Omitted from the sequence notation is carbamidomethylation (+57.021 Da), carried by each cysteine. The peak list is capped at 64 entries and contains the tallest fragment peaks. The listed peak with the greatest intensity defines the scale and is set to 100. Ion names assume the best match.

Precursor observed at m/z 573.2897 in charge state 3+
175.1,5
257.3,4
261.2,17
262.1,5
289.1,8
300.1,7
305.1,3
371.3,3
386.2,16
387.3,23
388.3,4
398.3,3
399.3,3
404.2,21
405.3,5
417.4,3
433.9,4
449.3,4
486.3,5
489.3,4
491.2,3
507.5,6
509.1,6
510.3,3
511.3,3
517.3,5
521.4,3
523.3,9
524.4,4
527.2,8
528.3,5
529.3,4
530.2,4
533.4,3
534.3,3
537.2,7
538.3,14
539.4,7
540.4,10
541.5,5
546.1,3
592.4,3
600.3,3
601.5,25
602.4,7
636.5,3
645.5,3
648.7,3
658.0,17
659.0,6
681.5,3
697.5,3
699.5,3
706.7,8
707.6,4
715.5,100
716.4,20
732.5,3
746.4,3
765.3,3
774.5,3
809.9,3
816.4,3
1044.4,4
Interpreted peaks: 175.1 -> y1, 261.2 -> a2, 386.2 -> y4, 404.2 -> b3, 405.3 -> b3 isotope, 433.9 -> y8^2, 517.3 -> b4, 523.3 -> y5, 524.4 -> y5 isotope, 600.3 -> b5-H2O, 601.5 -> y11^2, 636.5 -> y6, 658.0 -> y12^2 or b11-H2O^2, 715.5 -> y13^2 or b12^2
Rank 1: [+26.0157]-VYDLTSFTELHPGGR
Reliability: medium
Observed mass: 1716.847 Da

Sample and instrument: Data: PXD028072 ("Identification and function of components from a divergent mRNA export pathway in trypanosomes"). The sample derives from Trypanosoma cruzi Dm28c. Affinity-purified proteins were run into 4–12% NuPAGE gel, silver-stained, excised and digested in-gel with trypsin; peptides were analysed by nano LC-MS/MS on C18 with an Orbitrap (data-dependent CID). Experimental condition: strain: Dm28c; genotype: wild type. Peptides were produced with trypsin as the protease. Acquisition was done on LTQ Orbitrap XL ETD. Fragment masses are of low resolution, good to about 0.5 m/z.